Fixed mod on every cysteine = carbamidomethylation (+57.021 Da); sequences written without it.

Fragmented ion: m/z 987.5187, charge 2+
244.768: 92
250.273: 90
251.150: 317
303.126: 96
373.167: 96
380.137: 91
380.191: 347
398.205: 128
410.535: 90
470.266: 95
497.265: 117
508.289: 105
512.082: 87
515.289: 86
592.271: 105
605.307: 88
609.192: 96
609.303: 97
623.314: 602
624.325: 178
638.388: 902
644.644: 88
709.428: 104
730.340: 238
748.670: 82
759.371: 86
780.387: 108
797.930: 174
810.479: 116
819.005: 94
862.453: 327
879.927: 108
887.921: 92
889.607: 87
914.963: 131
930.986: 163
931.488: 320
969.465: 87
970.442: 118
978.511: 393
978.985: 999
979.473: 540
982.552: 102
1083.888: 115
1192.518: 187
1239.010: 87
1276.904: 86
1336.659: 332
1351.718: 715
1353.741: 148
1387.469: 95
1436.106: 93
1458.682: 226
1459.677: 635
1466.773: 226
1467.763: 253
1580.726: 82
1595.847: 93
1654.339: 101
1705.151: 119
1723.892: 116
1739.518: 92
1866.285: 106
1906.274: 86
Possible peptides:
#1 IHEKDPNSATATAPPSPLK [very strong]
Mods: none | Molecular formula: C86H140N24O29 | Calculated mass: 1973.0218 Da | Share of listed intensity explained: 44% | Bond coverage: 9 of 18
Matched peaks: 251.150: b2; 380.191: b3; 508.289: b4; 605.307: b5-18; 623.314: b5; 638.388: y6; 709.428: y7; 797.930: y16^2; 810.479: y8; 862.453: y17^2; 930.986: y18^2; 931.488: y18^2 iso1; 978.511: parent-18^2; 982.552: y10; 1336.659: b13; 1351.718: y14; 1466.773: y15; 1723.892: y17

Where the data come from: Recorded for this sample: run type: standard. The fragmentation method was HCD. These are synthetic peptides, not a digest.